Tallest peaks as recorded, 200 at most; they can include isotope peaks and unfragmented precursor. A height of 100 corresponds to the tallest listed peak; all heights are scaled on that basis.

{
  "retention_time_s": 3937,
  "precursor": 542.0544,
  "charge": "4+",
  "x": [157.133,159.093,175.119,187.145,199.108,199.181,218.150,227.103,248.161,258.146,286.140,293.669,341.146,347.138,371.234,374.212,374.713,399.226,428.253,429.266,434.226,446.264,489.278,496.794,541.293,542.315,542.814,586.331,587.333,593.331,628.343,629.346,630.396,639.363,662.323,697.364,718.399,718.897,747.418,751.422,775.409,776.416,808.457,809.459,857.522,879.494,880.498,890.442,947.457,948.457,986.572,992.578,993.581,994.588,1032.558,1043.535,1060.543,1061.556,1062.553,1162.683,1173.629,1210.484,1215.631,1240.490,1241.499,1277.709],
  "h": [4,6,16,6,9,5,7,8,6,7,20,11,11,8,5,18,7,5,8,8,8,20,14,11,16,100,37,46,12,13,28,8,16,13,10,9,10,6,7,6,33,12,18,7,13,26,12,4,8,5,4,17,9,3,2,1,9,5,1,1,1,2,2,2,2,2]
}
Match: ITRQEFIDGILASKFPTTK
Reliability: 99%
Chemical formula: C99H161N25O29 | Theoretical neutral mass: 2164.1892 Da | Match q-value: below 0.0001 | From protein: Microtubule-actin cross-linking factor 1, isoforms 6/7 (Macf1, Q69ZZ9) | Residues: 2978-2996 | Observed mass: 2164.188 Da
Assigned peaks: y2 248.161 | y4 446.264 | y5 593.331 | y7 808.457 | y8 879.494 | y9 992.578 | y9²⁺ 496.794 | y11 1162.683 | y12 1277.709 | y12²⁺ 639.363 | b5 628.343 | b6 775.409 | b9 1060.543 | b10 1173.629 | y4-H2O 428.253 | a2 187.145 | a6 747.418 | int. PT 199.108 | int. IDG 286.140 | int. IDGI 399.226 | b5 isotope 629.346 | b6 isotope 776.416 | y7 isotope 809.459 | y8 isotope 880.498 | y9 isotope 993.581 | y9 2nd isotope 994.588 | b9 isotope 1061.556 | b9 2nd isotope 1062.553

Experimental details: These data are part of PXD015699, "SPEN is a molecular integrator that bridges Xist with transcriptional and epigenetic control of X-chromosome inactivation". The biological material was derived from Mus musculus. Recorded for this sample: material: nuclear extract; extract: GFP-trap immunoprecipitate. The enzyme used for digestion was trypsin. Instrument used: Q Exactive HF-X. Fragmentation used: HCD.